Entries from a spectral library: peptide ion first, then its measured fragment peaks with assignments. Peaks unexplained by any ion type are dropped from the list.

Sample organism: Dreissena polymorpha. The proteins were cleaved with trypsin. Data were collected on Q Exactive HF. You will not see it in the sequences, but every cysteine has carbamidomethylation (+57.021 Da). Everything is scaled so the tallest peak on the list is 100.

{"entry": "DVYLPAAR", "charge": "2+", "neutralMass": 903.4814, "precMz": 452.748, "mzs": [70.066,72.081,86.097,88.040,136.076,141.102,158.093,169.098,175.119,187.108,207.626,215.102,229.129,240.134,246.155,249.160,277.155,300.167,317.194,378.165,397.219,414.246,527.330,690.392], "intensities": [7,22,26,4,82,4,1,10,18,100,17,24,2,6,1,17,4,1,2,7,12,83,22,46], "annotation": ["imm P","imm V","imm L/I","a1","imm Y","internal-PA-28","y1-17","internal-PA","y1","a2","y4^2+","b2","y2-17","internal-PAA","y2","internal-YL-28","internal-YL","y3-17","y3","b3","y4-17","y4","y5","y6"]}
Certainty: 99%